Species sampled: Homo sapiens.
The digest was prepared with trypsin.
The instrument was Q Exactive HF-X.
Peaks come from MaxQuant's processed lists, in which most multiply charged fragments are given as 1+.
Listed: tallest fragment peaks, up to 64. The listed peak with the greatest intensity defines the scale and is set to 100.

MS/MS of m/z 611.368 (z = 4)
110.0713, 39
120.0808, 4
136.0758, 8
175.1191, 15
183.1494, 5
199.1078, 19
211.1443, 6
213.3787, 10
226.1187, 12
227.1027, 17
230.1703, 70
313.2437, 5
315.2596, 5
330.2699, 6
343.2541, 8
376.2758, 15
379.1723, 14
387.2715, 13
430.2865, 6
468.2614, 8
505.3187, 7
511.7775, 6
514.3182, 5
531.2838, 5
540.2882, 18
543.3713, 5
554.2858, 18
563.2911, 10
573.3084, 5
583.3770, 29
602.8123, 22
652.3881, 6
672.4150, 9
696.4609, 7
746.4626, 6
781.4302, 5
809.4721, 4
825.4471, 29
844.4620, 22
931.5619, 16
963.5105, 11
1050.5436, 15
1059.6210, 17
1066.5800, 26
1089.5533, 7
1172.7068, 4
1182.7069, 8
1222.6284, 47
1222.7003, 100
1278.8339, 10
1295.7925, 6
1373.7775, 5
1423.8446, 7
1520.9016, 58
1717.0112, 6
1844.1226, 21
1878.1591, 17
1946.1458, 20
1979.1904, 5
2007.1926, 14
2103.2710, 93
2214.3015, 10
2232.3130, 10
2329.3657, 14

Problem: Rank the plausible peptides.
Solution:
- IPEPQK(tmt)PQLK(tmt)PPEDIVR (99%)

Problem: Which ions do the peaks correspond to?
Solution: {"175.1191": "y1", "183.1494": "a2", "211.1443": "b2", "230.1703": "cleaved tag", "387.2715": "y3", "554.2858": "int. PEDIV", "583.3770": "int. PQK(tmt)", "696.4609": "int. K(tmt)PQL", "809.4721": "int. PEPQK(tmt)", "825.4471": "y7", "1182.7069": "y8", "1295.7925": "y9", "1423.8446": "y10", "1520.9016": "y11", "1878.1591": "y12", "2103.2710": "y14", "2214.3015": "y15-18", "2232.3130": "y15", "2329.3657": "y16"}

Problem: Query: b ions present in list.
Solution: b2.

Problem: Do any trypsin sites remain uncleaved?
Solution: The peptide contains none.